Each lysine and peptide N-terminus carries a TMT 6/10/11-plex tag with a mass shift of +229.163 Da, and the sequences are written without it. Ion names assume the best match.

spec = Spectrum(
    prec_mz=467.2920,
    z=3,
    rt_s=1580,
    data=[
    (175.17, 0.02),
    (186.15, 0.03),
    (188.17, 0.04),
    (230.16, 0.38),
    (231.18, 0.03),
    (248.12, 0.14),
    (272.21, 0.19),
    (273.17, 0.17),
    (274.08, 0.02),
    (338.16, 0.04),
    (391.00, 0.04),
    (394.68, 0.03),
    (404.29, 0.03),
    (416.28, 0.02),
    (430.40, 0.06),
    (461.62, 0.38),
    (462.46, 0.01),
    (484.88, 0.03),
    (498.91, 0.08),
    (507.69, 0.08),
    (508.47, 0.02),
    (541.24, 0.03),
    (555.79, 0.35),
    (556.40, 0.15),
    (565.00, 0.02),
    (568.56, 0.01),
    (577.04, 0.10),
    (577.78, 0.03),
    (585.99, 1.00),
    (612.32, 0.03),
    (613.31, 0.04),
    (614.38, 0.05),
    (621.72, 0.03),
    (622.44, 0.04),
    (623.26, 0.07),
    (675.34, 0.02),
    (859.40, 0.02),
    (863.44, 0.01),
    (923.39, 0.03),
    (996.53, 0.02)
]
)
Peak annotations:
175.17,y1
675.34,y6
338.16,y6^2+
394.68,y7^2+
507.69,y9^2+
612.32,b3
555.79,b8^2+
613.31,b9^2+
272.21,y2-H2O
498.91,y9-H2O^2+
Interpretation: RLLLLTNGDR, high
Calculated monoisotopic mass: 1398.8510 Da
Error: +2.3 ppm
Matched intensity: 22%
Protein match: N-acylneuraminate-9-phosphatase (NANP, Q8TBE9)
Organism: Homo sapiens
Termini: one end was not made by the enzyme
Order not shown by the fragments: L5-G8

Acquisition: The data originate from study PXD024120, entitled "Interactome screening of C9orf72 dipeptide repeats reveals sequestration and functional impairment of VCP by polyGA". Sample organism: Homo sapiens. The sample: strain: HEK293T; material: cells; extract: streptavidin pull-down of biotinylated proteins; mixed conditions: BioID2 alone, BioID2-polyGP, -polyGA, -polyPA, -polyGR, -polyPR, pools. Proteins were cut into peptides with trypsin. Spectra from Orbitrap Fusion Lumos, fragmentation method CID. Fragment m/z values are accurate only to about 0.5.